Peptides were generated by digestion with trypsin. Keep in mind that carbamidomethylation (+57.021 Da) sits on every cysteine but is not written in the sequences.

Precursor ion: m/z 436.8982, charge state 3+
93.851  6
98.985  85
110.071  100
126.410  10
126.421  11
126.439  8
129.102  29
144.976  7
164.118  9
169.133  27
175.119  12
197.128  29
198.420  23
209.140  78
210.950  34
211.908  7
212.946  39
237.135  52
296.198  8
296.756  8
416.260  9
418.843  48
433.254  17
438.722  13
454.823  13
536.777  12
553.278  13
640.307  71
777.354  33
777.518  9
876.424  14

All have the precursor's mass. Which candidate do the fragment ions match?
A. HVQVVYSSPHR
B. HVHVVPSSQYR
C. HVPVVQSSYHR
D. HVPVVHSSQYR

Which one? D, HVPVVHSSQYR.

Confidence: near certain
Interpreted peaks: 110.071 [imm H], 169.133 [internal VP-28], 175.119 [y1], 197.128 [internal VP], 209.140 [a2], 237.135 [b2], 296.198 [internal VPV], 433.254 [b4], 438.722 [y7^2], 536.777 [y9^2], 553.278 [y4], 640.307 [y5], 777.354 [y6], 876.424 [y7]